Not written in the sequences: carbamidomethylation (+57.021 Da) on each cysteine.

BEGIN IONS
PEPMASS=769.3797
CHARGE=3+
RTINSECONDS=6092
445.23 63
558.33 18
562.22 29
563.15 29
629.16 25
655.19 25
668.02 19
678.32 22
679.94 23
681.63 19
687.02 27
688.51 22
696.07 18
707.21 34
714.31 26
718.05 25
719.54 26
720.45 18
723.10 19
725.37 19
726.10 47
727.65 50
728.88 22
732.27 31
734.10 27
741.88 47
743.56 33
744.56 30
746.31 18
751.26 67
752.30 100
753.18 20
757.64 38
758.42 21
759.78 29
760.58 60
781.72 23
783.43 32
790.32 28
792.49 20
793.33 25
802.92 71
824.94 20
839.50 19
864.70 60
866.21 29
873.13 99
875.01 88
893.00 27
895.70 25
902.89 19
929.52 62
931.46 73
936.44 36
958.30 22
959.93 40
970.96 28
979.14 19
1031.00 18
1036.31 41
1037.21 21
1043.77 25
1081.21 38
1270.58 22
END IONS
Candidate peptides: {"GYEVIYM[+15.9949]VDAIDEYAIGQLK": "more likely than not, 65%", "GYEVLYM[+15.9949]VDAIDEYAIGQLK": "less likely, 30%"}
These differ only by I and L, which have the same mass.
Interpreted peaks (first sequence):
445.23	y4
558.33	y5
629.16	y6
792.49	y7
1036.31	y9
718.05	y13 2+
873.13	y15 2+
929.52	y16 2+
979.14	y17 2+
1043.77	y18 2+
562.22	b5
725.37	b6
1270.58	b11
757.64	b13 2+
839.50	b14 2+
875.01	b15 2+
931.46	b16 2+
959.93	b17 2+
1037.21	y9 iso1

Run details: Enzymatic digestion was performed using trypsin. For these spectra the fragmentation method was CID. MS2 resolution: low (0.5 m/z tolerance).